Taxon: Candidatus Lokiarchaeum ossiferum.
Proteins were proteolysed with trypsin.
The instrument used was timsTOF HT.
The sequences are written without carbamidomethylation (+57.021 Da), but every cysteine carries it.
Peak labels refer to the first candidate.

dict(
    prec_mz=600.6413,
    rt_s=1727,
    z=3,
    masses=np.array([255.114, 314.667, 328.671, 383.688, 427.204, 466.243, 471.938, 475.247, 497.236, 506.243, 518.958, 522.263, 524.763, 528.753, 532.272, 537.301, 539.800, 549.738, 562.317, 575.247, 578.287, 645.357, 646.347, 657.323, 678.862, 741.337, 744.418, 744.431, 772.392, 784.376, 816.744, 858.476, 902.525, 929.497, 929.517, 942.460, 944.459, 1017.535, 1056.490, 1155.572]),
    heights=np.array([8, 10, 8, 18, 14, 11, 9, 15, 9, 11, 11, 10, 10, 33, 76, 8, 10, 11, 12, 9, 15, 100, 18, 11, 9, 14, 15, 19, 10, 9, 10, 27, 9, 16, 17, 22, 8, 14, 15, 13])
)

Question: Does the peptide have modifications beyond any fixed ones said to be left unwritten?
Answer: No, there is none to report.

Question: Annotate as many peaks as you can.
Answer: y(4) (475.247), y(5) (532.272), y(6) (645.357), y(7) (744.431), y(8) (858.476), y(9) (929.497), b(6)++ (328.671), b(7) (784.376), b(9) (942.460), b(10) (1056.490), b(10)++ (528.753), b(11) (1155.572), b(11)++ (578.287), y(6)-NH3++ (314.667), b(7)-H2O++ (383.688), b(8)-H2O++ (427.204)

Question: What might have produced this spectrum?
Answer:
1. LKDDPSQSANVLGEAQK | confident, 99%

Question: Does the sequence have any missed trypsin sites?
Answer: No cut occurred after K2, so the count is 1.